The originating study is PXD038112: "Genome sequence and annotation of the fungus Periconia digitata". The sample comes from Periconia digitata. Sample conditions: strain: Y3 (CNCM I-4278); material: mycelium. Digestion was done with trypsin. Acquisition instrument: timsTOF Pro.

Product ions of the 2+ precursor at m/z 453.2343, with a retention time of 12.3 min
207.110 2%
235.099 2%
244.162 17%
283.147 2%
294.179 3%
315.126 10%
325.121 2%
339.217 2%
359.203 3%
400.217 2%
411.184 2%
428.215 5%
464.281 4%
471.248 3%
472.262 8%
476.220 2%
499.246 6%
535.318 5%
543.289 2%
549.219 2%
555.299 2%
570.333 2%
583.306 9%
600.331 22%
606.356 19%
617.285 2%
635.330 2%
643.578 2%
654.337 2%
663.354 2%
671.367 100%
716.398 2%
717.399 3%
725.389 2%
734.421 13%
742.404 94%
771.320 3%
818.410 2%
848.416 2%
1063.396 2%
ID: YAAQDLPK
Estimated confidence: 98%
Modified residues: none; Chemical formula: C41H64N10O13; Theoretical neutral mass: 904.4654 Da; From protein: Glutamate decarboxylase (PDIGIT_LOCUS9837, A0A9W4UKU9); Organism: Periconia digitata; Precursor neutral mass: 904.454 Da; Residues whose order the peaks leave open: Q4-L6, P7-K8
Assignments:
671.367 y6
742.404 y7
600.331 y5
244.162 y2
583.306 y5-NH3
428.215 AQDL internal
654.337 y6-NH3
725.389 y7-NH3
207.110 a2